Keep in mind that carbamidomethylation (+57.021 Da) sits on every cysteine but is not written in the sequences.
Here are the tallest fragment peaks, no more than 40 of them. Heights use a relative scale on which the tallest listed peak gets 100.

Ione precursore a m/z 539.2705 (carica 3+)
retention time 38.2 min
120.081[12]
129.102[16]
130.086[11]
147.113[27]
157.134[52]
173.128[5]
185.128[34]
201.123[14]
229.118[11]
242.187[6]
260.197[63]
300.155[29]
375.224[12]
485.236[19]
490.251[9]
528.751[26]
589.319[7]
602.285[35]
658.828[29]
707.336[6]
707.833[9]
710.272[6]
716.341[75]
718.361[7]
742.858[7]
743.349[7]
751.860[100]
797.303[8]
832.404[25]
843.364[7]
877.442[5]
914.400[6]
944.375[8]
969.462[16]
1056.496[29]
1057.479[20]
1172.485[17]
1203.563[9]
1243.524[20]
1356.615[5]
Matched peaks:
147.11 y(1)
260.20 y(2)
375.22 y(3)
490.25 y(4)
589.32 y(5)
718.36 y(6)
832.40 y(7)
969.46 y(8)
485.24 y(8) 2+
1056.50 y(9)
528.75 y(9) 2+
1203.56 y(10)
602.29 y(10) 2+
658.83 y(11) 2+
716.34 y(12) 2+
751.86 y(13) 2+
185.13 b(2)
300.16 b(3)
1356.62 b(12)
129.10 y(1)-H2O
130.09 y(1)-NH3
242.19 y(2)-H2O
707.34 y(12)-H2O 2+
707.83 y(12)-NH3 2+
742.86 y(13)-H2O 2+
743.35 y(13)-NH3 2+
157.13 a(2)
201.12 int. DL-CO
229.12 int. DL
120.08 immonium F
Assignment: IADLFSHNEVDDLK
Certainty: confident, 99%
Lower-ranked matches: none close
Matched intensity: 87% | Bonds covered: 13 of 13 | Neutral mass: 1614.790 Da

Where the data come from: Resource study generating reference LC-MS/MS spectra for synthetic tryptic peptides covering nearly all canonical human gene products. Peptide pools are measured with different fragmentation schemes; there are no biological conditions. The sample: run type: standard. The technique used to fragment the peptides was HCD. No biological sample was used; the peptides were synthesised.